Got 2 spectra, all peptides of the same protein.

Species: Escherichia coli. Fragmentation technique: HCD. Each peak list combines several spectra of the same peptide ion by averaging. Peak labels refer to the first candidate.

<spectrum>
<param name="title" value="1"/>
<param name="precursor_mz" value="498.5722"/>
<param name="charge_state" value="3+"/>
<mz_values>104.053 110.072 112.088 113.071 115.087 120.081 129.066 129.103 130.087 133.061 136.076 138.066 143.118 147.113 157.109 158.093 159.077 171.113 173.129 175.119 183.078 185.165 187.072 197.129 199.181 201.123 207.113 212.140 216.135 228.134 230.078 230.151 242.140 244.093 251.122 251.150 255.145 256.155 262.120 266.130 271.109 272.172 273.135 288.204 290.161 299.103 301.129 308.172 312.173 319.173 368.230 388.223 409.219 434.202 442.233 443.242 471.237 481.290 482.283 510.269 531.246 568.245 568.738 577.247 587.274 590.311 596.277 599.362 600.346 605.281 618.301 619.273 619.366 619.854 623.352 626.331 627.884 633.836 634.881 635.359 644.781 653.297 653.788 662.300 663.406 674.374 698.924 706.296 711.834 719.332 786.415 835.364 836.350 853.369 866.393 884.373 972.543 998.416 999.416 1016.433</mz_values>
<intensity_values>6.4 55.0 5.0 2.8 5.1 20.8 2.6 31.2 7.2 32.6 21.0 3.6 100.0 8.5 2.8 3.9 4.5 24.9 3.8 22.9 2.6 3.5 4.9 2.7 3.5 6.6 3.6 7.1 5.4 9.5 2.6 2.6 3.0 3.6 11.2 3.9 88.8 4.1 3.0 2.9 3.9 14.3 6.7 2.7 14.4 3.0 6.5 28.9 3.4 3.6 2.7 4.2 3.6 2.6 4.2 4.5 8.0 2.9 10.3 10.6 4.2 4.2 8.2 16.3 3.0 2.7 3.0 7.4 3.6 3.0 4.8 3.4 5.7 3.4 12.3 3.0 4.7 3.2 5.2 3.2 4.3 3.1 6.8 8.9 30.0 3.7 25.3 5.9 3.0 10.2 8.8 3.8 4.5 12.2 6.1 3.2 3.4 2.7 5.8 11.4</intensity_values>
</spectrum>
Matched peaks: [(110.072, "H immonium"), (120.081, "F immonium"), (133.061, "y1"), (136.076, "Y immonium"), (143.118, "a2"), (159.077, "int GE-CO"), (171.113, "b2"), (187.072, "int GE"), (216.135, "int SK"), (228.134, "b3"), (230.078, "int GN(+0.98)G"), (244.093, "y2-H2O"), (251.150, "int LH"), (301.129, "y6-H2O²⁺"), (308.172, "int GLH"), (312.173, "b6-H2O²⁺"), (471.237, "int GLHY"), (568.245, "y10-H2O²⁺"), (568.738, "y10-NH3²⁺"), (577.247, "y10²⁺"), (619.273, "y6"), (653.297, "y12-H2O²⁺"), (653.788, "y12-NH3²⁺"), (662.300, "y12²⁺"), (706.296, "y7"), (711.834, "y13²⁺"), (835.364, "y8-H2O"), (836.350, "y8-NH3"), (853.369, "y8"), (998.416, "y9-H2O"), (999.416, "y9-NH3"), (1016.433, "y9")]
Leading candidate: AVGLHYFSKGN(+0.98)GEN (very high)

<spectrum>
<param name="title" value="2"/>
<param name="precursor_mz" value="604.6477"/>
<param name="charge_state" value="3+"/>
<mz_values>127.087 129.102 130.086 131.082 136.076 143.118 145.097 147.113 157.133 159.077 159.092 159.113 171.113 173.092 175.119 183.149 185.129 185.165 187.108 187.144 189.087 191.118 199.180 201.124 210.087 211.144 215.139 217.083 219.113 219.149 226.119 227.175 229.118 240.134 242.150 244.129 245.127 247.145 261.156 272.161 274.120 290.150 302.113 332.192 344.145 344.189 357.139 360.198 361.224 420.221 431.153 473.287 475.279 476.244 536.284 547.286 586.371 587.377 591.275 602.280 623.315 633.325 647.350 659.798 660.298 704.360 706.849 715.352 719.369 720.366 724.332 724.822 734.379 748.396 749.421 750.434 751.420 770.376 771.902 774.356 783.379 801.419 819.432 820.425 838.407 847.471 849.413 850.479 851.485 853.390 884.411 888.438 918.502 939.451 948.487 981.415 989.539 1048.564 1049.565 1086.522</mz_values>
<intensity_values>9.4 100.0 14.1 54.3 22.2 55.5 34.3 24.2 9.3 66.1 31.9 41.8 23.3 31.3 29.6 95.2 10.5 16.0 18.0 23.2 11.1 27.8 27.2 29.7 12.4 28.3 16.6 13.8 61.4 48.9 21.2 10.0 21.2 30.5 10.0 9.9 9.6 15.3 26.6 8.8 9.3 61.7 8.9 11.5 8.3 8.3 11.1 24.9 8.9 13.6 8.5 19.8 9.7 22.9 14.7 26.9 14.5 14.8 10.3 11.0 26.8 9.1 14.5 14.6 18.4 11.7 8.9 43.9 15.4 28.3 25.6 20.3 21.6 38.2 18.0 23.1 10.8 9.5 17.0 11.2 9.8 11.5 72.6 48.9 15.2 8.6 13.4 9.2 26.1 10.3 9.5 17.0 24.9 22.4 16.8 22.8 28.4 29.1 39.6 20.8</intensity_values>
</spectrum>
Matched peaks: [(129.102, "y1-H2O"), (130.086, "y1-NH3"), (131.082, "y2²⁺"), (145.097, "a2"), (147.113, "y1"), (173.092, "b2"), (240.134, "y4²⁺"), (242.150, "a3"), (244.129, "y2-NH3"), (261.156, "y2"), (332.192, "y3"), (344.189, "int TNK"), (536.284, "y5"), (547.286, "y15³⁺"), (623.315, "y6"), (706.849, "y13-NH3²⁺"), (715.352, "y13²⁺"), (771.902, "y14²⁺"), (820.425, "y15²⁺"), (838.407, "y8"), (939.451, "y9"), (1086.522, "y10")]
Leading candidate: ATPITNKFTNTSGFANK (very high)

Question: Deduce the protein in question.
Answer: Outer membrane porin F (ompF, P02931).

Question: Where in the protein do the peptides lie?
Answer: AVGLHYFSKGNGEN (39-52), ATPITNKFTNTSGFANK (259-275).

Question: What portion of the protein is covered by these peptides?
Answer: Covered residues: 31/362 (9%).